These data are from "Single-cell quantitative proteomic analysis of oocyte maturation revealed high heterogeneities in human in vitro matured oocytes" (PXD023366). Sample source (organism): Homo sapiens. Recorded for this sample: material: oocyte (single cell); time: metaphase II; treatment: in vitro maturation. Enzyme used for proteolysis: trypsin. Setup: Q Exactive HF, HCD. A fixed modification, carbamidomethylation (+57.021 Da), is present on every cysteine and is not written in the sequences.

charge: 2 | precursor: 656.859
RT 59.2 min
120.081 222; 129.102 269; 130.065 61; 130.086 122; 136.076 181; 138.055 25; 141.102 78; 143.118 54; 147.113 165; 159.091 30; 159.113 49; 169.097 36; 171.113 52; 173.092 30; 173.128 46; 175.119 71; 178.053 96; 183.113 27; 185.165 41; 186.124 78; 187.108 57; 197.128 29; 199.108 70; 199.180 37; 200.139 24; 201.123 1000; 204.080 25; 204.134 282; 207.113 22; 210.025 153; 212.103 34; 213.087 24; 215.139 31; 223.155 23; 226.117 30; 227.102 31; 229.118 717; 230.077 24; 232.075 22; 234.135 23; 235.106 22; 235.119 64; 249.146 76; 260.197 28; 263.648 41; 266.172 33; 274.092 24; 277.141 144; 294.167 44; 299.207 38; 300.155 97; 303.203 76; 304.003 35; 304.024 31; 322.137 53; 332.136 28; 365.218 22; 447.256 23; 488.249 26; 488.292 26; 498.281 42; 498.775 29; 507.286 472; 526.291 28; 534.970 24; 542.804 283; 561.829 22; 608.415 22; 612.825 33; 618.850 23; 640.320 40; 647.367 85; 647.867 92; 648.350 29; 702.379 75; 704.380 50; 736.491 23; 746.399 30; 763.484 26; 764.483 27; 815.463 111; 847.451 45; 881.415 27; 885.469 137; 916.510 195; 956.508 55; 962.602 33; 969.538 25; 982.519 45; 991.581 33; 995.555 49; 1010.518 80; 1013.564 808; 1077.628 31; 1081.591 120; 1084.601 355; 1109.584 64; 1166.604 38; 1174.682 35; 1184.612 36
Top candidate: unassigned